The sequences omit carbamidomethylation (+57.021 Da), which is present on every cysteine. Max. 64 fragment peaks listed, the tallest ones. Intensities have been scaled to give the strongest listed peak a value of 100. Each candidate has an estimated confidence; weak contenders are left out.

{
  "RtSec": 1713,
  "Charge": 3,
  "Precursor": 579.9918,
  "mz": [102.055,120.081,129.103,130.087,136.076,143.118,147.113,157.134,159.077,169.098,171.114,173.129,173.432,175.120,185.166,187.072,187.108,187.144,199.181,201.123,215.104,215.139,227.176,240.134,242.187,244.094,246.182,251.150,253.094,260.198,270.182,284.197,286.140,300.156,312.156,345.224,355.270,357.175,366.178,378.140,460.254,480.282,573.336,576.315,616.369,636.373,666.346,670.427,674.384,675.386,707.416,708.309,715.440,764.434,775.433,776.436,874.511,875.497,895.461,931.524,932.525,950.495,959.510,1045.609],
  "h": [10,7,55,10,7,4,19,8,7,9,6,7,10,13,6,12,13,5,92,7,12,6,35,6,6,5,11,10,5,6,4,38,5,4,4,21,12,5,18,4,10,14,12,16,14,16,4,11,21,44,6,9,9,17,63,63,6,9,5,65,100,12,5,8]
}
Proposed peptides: {"IHDPIVLGEGAGVGYLK": 0.99}
PTMs: none; Formula: C80H128N20O23; Calculated mass: 1736.9461 Da; Matched intensity: 25%; Bonds covered: 11 of 16; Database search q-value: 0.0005; Measured neutral mass: 1736.954 Da
Peak annotations: 147.11: y1; 260.20: y2; 480.28: y4; 636.37: y6; 707.42: y7; 764.43: y8; 950.50: y10; 251.15: b2; 366.18: b3; 576.32: b5; 675.39: b6; 129.10: y1-H2O; 130.09: y1-NH3; 242.19: y2-H2O; 102.06: immonium E; 136.08: immonium Y

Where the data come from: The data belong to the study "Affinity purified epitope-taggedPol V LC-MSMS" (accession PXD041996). This sample is of Arabidopsis thaliana origin. Conditions of this sample: strain: T87 cell line; material: cultured cells; genotype: stably expressing 3xFLAG-10xHis-NRPE1 and GFP; extract: anti-FLAG affinity purified Pol V complex; medium: JPL3 medium. Protein digestion was performed with trypsin. Mass spectrometer Q Exactive, fragmentation HCD.